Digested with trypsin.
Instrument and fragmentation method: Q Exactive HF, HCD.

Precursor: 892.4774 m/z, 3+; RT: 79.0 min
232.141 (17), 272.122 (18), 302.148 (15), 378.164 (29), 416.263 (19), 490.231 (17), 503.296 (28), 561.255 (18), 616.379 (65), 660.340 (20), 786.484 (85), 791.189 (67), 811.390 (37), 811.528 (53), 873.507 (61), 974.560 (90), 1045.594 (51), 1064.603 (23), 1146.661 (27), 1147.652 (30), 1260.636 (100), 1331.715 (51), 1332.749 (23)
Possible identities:
* VGDFAVAVGNPFGLGQTATSGIISALGR	0.90
Modifications: none
Chemical formula: C119H191N33O37
Monoisotopic mass: 2674.4079 Da
Mass error: +0.9 ppm
Cleavages seen: 13 of 27
Peak identities: 232.141 y2, 272.122 b3, 302.148 internal-PFG, 416.263 y4, 490.231 b5, 503.296 y5, 616.379 y6, 660.340 b7, 786.484 y8, 873.507 y9, 974.560 y10, 1045.594 y11, 1146.661 y12, 1331.715 y14